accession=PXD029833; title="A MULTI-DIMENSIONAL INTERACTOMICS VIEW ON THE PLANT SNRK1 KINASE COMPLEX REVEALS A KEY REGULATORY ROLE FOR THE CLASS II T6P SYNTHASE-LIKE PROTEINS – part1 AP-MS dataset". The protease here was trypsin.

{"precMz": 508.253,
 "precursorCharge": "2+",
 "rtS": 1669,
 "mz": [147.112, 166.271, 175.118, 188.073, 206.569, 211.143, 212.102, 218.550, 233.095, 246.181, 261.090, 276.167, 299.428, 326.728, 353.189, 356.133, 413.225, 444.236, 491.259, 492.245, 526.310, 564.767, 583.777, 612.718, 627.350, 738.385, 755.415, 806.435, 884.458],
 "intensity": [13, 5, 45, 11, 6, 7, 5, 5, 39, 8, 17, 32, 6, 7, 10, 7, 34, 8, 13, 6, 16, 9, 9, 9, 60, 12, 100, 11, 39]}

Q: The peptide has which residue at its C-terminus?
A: That is arginine (R).

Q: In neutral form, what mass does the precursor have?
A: Using (m/z − 1.00728) × 2, the mass is 1014.491 Da.

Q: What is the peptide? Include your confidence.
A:
1) MEQTLHTR, high

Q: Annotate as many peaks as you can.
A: 175.12 [y1], 233.10 [a2], 261.09 [b2], 276.17 [y2], 413.23 [y3], 526.31 [y4], 738.39 [y6-NH3], 755.42 [y6], 884.46 [y7]